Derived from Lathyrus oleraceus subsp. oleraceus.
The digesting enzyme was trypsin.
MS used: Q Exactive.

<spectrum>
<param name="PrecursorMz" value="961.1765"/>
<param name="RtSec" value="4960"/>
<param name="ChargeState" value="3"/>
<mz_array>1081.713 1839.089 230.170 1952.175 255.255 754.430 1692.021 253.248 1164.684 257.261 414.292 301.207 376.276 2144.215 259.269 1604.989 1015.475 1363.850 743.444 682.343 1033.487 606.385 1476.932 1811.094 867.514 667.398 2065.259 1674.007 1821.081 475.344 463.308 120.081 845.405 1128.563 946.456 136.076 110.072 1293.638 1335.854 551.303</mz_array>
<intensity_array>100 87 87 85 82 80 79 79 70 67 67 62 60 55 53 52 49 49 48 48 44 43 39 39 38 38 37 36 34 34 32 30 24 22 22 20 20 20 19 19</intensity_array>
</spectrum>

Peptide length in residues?
21 residues.

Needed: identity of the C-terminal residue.
Residue: lysine (K).

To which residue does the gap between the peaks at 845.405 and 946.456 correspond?
A gap of 101.051 fits threonine (T), residue mass 101.048.

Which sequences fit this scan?
[TMT6plex]-AYSMYTSIFPTSVGQYLHMVK[TMT6plex]
Certainty: confident

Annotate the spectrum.
376.276 (y1 +K[TMT6plex]), 475.344 (y2 +V), 606.385 (y3 +M), 743.444 (y4 +H), 301.207 (b1 +[TMT6plex]-A), 551.303 (b3 +YS), 682.343 (b4 +M), 845.405 (b5 +Y), 946.456 (b6 +T), 1033.487 (b7 +S), 1293.638 (b9 +IF), 1015.475 (b7-H2O), 1128.563 (b8-H2O), 110.072 (immonium H), 120.081 (immonium F), 136.076 (immonium Y), 230.170 (whole tag)

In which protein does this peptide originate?
Transmembrane protein (KIW84_076844, A0A9D5A412, Pisum sativum), residues 58 to 78.

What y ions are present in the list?
y1, y2, y3 and y4.